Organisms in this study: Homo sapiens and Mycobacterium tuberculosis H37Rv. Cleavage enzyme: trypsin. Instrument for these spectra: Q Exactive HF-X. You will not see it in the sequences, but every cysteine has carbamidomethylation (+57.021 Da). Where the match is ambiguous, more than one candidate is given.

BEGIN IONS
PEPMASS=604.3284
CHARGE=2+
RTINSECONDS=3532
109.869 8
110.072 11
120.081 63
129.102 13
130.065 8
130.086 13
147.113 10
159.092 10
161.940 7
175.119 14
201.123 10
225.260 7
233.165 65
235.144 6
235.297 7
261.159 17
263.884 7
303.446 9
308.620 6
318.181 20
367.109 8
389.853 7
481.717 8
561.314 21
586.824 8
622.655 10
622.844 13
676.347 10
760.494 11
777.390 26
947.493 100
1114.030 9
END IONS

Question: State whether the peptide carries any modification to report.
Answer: None to report.

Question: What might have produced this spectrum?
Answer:
- FIGLTDTVWR	99%

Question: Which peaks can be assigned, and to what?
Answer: 120.08 imm F, 159.09 imm W, 175.12 y1, 201.12 internal TV, 233.17 a2, 261.16 b2, 318.18 b3, 561.31 y4, 676.35 y5, 777.39 y6, 947.49 y8

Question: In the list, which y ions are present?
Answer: y1, y4, y5, y6 and y8.

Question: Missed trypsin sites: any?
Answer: None present.

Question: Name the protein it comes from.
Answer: Histidinol-phosphatase (hisN, P95189, Mycobacterium tuberculosis), residues 174 to 183.

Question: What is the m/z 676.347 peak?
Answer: Peak m/z 676.347 -> y5: the last 5 residues (DTVWR), charge 1+.